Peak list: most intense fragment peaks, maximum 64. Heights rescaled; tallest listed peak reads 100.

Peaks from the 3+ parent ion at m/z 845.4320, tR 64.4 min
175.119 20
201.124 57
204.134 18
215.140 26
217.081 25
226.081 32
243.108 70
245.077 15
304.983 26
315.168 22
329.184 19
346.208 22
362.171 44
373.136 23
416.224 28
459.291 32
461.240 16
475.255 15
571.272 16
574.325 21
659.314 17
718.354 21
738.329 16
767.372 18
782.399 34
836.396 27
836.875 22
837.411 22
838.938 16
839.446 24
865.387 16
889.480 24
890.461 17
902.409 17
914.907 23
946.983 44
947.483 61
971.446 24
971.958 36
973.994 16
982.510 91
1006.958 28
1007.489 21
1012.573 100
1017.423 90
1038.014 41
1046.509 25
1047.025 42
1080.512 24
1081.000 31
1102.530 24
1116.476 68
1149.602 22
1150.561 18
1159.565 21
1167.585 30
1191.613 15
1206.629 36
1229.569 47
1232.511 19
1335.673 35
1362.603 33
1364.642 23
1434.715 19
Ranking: {"SINQQADTLEVEGHPDIEVIQAK": "almost certain"}
Modifications: none | Elemental formula: C108H176N30O40 | Calculated mass: 2533.2660 Da | Mass error: +3.2 ppm | Intensity explained: 37% | Bonds covered: 12 of 22 | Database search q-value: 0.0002 | Observed mass: 2533.274 Da
Ion assignments:
b2: 201.12
b3: 315.17
y3-17: 329.18
y3: 346.21
y4: 459.29
y14^2: 782.40
y15^2: 838.94
y15^2 13C: 839.45
y16^2: 889.48
y17^2: 946.98
y17^2 13C: 947.48
y18-17^2: 973.99
y18^2: 982.51
y9: 1012.57
y19-17^2: 1038.01
b21-17^2: 1150.56
y21^2: 1167.59
y11: 1206.63
y12: 1335.67

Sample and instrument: The proteins were cleaved with trypsin. MS2 spectra: HCD, acquired on Q Exactive HF-X.